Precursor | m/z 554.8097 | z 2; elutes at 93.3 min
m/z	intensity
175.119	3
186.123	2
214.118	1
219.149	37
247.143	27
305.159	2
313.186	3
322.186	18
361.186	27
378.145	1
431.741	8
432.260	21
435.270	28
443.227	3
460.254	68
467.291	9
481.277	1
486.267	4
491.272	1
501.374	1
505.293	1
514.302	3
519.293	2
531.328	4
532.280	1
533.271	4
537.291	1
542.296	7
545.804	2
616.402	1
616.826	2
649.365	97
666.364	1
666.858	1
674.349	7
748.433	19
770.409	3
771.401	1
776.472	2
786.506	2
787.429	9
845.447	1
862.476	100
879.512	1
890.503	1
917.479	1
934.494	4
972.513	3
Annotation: 175.119 y1 | 322.186 y2 | 435.270 y3 | 649.365 y5 | 748.433 y6 | 862.476 y7 | 431.741 y7++ | 481.277 y8++ | 247.143 b2 | 361.186 b3 | 460.254 b4 | 674.349 b6 | 787.429 b7 | 934.494 b8 | 305.159 y2-NH3 | 533.271 y4-NH3 | 845.447 y7-NH3 | 443.227 b4-NH3 | 542.296 b5-NH3 | 770.409 b7-NH3 | 917.479 b8-NH3 | 219.149 a2 | 432.260 a4 | 545.804 p-H2O++ | 186.123 int. VN-CO | 214.118 int. VN | 313.186 int. VNV
Best hit: FVNVVDLFR
Match probability: 0.99
Mods: none
Elemental formula: C53H81N13O13
Monoisotopic mass: 1107.6077 Da
Mass error: -2.6 ppm
Matched intensity: 92%
Cleavages seen: 7 of 8
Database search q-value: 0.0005
Precursor neutral mass: 1107.605 Da
Order taken from the database: V5-D6

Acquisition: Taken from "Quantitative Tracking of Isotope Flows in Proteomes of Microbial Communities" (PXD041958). The sample: organism: acid mine drainage microbial community; material: biofilm; time: time point 0; setting: laboratory bioreactor, 40 °C, aerobic. Protease used: trypsin. Recorded with CID fragmentation (instrument: LTQ Orbitrap Velos).